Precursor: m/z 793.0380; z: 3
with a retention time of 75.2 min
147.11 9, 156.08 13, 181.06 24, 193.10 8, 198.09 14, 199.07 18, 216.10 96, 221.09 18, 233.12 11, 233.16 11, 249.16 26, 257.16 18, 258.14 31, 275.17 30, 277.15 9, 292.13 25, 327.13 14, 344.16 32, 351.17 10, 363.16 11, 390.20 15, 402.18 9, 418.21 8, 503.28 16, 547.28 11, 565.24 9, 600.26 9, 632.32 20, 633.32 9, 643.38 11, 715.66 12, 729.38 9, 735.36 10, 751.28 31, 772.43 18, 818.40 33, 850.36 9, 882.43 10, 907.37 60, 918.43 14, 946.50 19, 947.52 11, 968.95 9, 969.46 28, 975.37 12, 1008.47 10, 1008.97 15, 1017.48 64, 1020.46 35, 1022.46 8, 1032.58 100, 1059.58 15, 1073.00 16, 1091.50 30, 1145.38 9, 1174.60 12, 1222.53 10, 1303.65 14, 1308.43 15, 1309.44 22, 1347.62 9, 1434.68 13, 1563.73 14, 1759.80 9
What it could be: {"SQQPTGSQEMEDLKWELDQK": "firm"}
Modifications: none | Formula: C100H157N27O38S | Mass error: +0.8 ppm | Explained intensity: 46% | Cleavages seen: 16 of 19 | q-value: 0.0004 | Observed mass: 2376.092 Da
Identified fragments:
147.11 9 y1, 156.08 13 ?, 181.06 24 ?, 193.10 8 ?, 198.09 14 b2-H2O, 199.07 18 b2-NH3, 216.10 96 b2, 221.09 18 ?, 233.12 11 ?, 233.16 11 ?, 249.16 26 ?, 257.16 18 y2-H2O, 258.14 31 y2-NH3, 275.17 30 y2, 277.15 9 ?, 292.13 25 ?, 327.13 14 b3-NH3, 344.16 32 b3, 351.17 10 ?, 363.16 11 ?, 390.20 15 y3, 402.18 9 ?, 418.21 8 ?, 503.28 16 y4, 547.28 11 ?, 565.24 9 ?, 600.26 9 internal-PTGSQE, 632.32 20 y5, 633.32 9 ?, 643.38 11 ?, 715.66 12 ?, 729.38 9 ?, 735.36 10 ?, 751.28 31 ?, 772.43 18 ?, 818.40 33 y6, 850.36 9 ?, 882.43 10 ?, 907.37 60 ?, 918.43 14 y15 2+, 946.50 19 y7, 947.52 11 ?, 968.95 9 y16 2+, 969.46 28 ?, 975.37 12 ?, 1008.47 10 y17-H2O 2+, 1008.97 15 y17-NH3 2+, 1017.48 64 y17 2+, 1020.46 35 ?, 1022.46 8 ?, 1032.58 100 ?, 1059.58 15 y8, 1073.00 16 y18-NH3 2+, 1091.50 30 ?, 1145.38 9 ?, 1174.60 12 y9, 1222.53 10 ?, 1303.65 14 y10, 1308.43 15 ?, 1309.44 22 ?, 1347.62 9 ?, 1434.68 13 y11, 1563.73 14 y12, 1759.80 9 ?

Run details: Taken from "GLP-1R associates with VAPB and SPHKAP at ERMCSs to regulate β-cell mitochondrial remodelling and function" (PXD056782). The biological material was derived from Rattus norvegicus. Conditions of this sample: material: beta cell line (insulinoma cells); extract: anti-FLAG co-immunoprecipitate, on-bead tryptic digest. The protease used was trypsin. Fragmentation was carried out by HCD, with Q Exactive as the instrument.